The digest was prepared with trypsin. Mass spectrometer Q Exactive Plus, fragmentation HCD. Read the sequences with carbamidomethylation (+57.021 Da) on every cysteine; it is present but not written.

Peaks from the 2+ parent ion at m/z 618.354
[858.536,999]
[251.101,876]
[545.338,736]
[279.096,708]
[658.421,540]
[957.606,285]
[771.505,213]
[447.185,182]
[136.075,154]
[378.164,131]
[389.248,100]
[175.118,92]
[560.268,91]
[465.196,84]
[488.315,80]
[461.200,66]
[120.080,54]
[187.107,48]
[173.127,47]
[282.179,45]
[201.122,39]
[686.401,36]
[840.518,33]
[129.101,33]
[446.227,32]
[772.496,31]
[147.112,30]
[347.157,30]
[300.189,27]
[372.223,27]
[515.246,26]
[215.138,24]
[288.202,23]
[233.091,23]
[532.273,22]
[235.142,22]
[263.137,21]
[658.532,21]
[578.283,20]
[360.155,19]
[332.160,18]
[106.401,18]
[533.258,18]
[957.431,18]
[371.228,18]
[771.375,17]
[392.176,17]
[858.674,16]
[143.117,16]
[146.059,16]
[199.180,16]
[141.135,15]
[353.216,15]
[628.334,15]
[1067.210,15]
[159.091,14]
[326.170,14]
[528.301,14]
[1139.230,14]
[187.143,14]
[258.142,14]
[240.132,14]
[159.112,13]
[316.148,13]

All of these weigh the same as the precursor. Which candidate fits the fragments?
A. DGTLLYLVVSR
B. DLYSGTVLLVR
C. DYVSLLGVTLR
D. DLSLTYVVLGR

DYVSLLGVTLR, candidate C.

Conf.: 99%
Fragment matches: y8 858.536; a2 251.101; y5 545.338; b2 279.096; y6 658.421; y9 957.606; y7 771.505; b4-H2O 447.185; imm. Y 136.075; b3 378.164; y3 389.248; y1 175.118; b5-H2O 560.268; b4 465.196; y4 488.315; int VS 187.107; int SL-CO 173.127; int VSL-H2O 282.179; int SL 201.122; y8-H2O 840.518; int VSL 300.189; y3-NH3 372.223; int TL 215.138; y2 288.202; int YV-CO 235.142; int YV 263.137; b5 578.283; b3-H2O 360.155; int SLLG 371.228; int TL-CO 187.143; int GVT 258.142; int GVT-H2O 240.132; int VS-CO 159.112